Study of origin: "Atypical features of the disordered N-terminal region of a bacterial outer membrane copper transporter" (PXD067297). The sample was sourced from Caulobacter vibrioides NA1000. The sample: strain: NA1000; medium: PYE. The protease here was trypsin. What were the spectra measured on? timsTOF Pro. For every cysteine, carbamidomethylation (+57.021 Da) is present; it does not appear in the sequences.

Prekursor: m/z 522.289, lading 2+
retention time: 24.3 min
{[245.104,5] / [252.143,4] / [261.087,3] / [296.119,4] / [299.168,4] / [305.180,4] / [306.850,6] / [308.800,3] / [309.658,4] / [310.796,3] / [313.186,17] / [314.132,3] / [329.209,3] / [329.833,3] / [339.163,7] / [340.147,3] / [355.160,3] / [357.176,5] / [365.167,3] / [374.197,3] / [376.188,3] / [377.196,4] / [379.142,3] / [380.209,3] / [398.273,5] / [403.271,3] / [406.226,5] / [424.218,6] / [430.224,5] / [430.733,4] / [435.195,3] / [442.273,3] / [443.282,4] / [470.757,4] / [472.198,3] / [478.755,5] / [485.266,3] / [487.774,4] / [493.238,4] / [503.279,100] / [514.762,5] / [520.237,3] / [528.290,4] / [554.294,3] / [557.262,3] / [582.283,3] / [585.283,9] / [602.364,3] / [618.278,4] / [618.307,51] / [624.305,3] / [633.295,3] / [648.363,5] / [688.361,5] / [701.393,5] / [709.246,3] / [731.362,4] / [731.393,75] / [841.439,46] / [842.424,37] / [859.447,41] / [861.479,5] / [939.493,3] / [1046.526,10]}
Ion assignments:
ion	m/z
y3	305.180
y4	406.226
y5	503.279
y5^2+	252.143
y6	618.307
y6^2+	309.658
y7	731.393
y8	859.447
y8^2+	430.224
b3	313.186
y5-H2O	485.266
y8-H2O	841.439
y8-NH3	842.424
int. DPT	314.132
int. QID	357.176
Match: ALQIDPTSAK
Confidence: 0.99
Molecular formula: C45H78N12O16
Calculated mass: 1042.5659 Da
Matched intensity: 67%
Cleavages seen: 6 of 9
Source protein: Thioredoxin (CCNA_00109, A0A0H3C5Z7)